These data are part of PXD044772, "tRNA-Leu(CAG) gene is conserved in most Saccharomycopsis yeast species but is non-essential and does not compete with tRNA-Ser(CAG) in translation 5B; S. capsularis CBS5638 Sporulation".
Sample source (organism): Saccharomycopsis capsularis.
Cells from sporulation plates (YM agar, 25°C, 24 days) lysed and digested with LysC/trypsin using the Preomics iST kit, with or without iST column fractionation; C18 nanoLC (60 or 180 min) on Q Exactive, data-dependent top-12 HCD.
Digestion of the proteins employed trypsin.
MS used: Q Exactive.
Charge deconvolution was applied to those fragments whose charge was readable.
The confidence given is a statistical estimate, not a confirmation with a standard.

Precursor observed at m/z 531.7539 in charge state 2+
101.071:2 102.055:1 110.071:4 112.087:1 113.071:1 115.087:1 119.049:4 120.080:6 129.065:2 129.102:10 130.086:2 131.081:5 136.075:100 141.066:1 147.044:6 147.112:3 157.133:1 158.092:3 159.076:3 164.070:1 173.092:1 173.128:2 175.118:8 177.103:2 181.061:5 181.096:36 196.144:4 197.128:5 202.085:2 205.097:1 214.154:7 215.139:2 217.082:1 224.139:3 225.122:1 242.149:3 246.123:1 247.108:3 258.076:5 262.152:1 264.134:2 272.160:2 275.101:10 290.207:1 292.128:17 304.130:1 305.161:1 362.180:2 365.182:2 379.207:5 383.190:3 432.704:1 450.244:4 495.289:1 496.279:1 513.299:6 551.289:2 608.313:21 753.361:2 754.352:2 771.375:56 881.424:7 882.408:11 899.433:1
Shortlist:
- YQYGTAGFR: 99%
PTMs: none
Explained intensity: 67%
Measured neutral mass: 1061.493 Da
Peaks accounted for: 136.075 (imm Y) | 771.375 (y7) | 608.313 (y6) | 292.128 (b2) | 882.408 (y8-NH3) | 275.101 (b2-NH3) | 175.118 (y1) | 881.424 (y8-H2O) | 120.080 (imm F) | 379.207 (y3) | 131.081 (internal GT-CO) | 450.244 (y4) | 159.076 (internal GT) | 158.092 (y1-NH3) | 551.289 (y5) | 264.134 (a2) | 753.361 (y7-H2O) | 101.071 (imm Q) | 754.352 (y7-NH3) | 129.065 (internal AG) | 362.180 (y3-NH3) | 177.103 (internal GF-CO) | 141.066 (internal GT-H2O) | 205.097 (internal GF) | 305.161 (y2-NH3) | 899.433 (y8) | 112.087 (imm R-NH3) | 173.092 (internal TA)